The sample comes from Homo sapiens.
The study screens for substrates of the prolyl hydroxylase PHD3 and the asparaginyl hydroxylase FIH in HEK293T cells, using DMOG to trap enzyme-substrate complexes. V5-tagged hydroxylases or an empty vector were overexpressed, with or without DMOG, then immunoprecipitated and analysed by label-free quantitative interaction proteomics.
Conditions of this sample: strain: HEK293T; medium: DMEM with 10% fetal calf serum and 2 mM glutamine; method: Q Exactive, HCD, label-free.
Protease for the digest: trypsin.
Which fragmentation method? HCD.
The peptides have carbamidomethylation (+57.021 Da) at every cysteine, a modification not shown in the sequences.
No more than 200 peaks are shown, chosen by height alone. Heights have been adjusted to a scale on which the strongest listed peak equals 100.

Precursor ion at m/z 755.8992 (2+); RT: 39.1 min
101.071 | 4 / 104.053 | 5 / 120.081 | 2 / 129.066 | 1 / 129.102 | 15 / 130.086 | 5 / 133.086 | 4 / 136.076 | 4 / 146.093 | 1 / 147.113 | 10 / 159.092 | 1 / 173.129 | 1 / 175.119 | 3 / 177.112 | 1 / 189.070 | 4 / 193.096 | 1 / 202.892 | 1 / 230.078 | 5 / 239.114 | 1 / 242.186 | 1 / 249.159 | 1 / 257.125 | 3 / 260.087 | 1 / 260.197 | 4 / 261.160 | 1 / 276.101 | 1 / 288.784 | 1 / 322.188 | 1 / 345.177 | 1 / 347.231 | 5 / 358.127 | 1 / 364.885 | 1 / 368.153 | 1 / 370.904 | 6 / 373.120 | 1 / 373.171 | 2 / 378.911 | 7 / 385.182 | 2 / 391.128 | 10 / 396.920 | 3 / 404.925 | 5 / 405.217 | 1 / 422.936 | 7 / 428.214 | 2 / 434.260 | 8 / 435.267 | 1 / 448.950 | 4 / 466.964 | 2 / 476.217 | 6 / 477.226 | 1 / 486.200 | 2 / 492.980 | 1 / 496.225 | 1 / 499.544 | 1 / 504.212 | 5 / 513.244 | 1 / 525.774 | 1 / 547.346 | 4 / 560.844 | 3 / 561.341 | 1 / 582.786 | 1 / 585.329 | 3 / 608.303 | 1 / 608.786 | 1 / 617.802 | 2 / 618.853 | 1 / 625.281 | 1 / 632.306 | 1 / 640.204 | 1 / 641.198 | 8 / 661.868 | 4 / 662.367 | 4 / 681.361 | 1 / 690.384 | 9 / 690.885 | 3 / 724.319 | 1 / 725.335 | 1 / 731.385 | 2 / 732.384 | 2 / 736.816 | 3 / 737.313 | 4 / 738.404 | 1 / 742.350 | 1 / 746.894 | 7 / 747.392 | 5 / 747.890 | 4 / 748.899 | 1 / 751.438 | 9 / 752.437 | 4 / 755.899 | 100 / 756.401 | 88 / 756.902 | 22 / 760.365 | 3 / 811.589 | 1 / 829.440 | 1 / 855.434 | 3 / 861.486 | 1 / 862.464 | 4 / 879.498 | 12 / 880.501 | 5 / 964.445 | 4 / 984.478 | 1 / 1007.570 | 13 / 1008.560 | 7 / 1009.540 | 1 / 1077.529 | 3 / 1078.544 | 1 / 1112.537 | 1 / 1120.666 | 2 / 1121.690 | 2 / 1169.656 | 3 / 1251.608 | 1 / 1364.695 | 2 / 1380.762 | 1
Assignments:
| m/z | ion |
|---|---|
| 147.113 | y1 |
| 260.197 | y2 |
| 347.231 | y3 |
| 434.260 | y4 |
| 547.346 | y5 |
| 751.438 | y7 |
| 879.498 | y8 |
| 1007.570 | y9 |
| 1120.666 | y10 |
| 560.844 | y10++ |
| 661.868 | y12++ |
| 690.384 | y13++ |
| 189.070 | b2 |
| 276.101 | b3 |
| 391.128 | b4 |
| 504.212 | b5 |
| 632.306 | b6 |
| 760.365 | b7 |
| 964.445 | b9 |
| 1077.529 | b10 |
| 582.786 | b11++ |
| 1251.608 | b12 |
| 1364.695 | b13 |
| 129.102 | y1-H2O |
| 130.086 | y1-NH3 |
| 242.186 | y2-H2O |
| 861.486 | y8-H2O |
| 862.464 | y8-NH3 |
| 373.120 | b4-H2O |
| 486.200 | b5-H2O |
| 742.350 | b7-H2O |
| 617.802 | b12-NH3++ |
| 476.217 | a5 |
| 746.894 | prec-H2O++ |
| 755.899 | prec++ |
| 260.087 | internal GSD |
| 261.160 | internal FI |
| 373.171 | internal GSDL |
| 101.071 | immonium Q |
| 104.053 | immonium M |
| 120.081 | immonium F |
| 435.267 | y4 isotope |
| 561.341 | y10++ isotope |
| 662.367 | y12++ isotope |
| 690.885 | y13++ isotope |
| 747.392 | prec-H2O++ isotope |
| 747.890 | prec-H2O++ 2nd isotope |
| 752.437 | y7 isotope |
| 756.401 | prec++ isotope |
| 756.902 | prec++ 2nd isotope |
| 880.501 | y8 isotope |
Ranked matches:
  MGSDLKQGFISSLK	0.99
Modified residues: none | Chemical formula: C66H111N17O21S | Monoisotopic mass: 1509.7861 Da | Precursor error: -1.5 ppm | Backbone bonds with an ion: 12 of 13 | Protein's organism: Homo sapiens | Residues the ladder does not order: G8-F9